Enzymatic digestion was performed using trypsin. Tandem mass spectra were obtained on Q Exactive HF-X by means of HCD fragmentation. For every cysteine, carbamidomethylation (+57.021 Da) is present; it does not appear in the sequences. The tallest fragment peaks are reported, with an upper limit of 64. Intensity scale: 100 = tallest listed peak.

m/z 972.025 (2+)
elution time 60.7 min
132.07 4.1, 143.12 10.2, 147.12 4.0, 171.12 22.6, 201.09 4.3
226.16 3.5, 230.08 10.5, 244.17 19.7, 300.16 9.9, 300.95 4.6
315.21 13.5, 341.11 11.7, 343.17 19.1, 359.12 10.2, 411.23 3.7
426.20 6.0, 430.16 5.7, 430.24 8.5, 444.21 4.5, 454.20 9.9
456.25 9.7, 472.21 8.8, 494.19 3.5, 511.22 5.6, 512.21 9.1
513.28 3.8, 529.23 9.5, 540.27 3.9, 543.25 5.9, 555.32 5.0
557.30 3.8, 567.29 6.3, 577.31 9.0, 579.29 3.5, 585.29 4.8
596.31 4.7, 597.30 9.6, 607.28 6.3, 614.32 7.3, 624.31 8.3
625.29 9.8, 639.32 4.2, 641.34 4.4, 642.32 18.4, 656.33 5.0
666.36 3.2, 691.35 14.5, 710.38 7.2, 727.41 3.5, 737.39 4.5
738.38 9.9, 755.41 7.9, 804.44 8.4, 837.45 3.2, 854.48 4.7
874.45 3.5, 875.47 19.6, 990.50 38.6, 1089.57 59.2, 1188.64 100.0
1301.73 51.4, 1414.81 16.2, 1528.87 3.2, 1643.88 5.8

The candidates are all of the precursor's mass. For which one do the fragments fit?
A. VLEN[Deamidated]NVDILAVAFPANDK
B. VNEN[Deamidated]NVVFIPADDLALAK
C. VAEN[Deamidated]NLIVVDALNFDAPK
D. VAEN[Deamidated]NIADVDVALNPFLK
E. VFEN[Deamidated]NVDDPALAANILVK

Result: C, VAEN[Deamidated]NLIVVDALNFDAPK.

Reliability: highly likely, 85%
Next best: VAENN[Deamidated]LIVVDALNFDAPK: less likely, 10%
Annotation, assuming the first: 147.12 is y1, 244.17 is y2, 315.21 is y3, 430.24 is y4, 577.31 is y5, 691.35 is y6, 804.44 is y7, 875.47 is y8, 990.50 is y9, 1089.57 is y10, 1188.64 is y11, 1301.73 is y12, 1414.81 is y13, 1528.87 is y14, 1643.88 is y15, 171.12 is b2, 300.16 is b3, 529.23 is b5, 642.32 is b6, 755.41 is b7, 854.48 is b8, 226.16 is y2-H2O, 511.22 is b5-H2O, 512.21 is b5-NH3, 624.31 is b6-H2O, 625.29 is b6-NH3, 737.39 is b7-H2O, 738.38 is b7-NH3, 837.45 is b8-NH3, 143.12 is a2, 614.32 is a6, 727.41 is a7, 201.09 is int(AE), 230.08 is int(N[Deamidated]N), 341.11 is int(EN[Deamidated]N-H2O), 343.17 is int(N[Deamidated]NL), 359.12 is int(EN[Deamidated]N), 430.16 is int(AEN[Deamidated]N), 456.25 is int(N[Deamidated]NLI), 472.21 is int(EN[Deamidated]NL)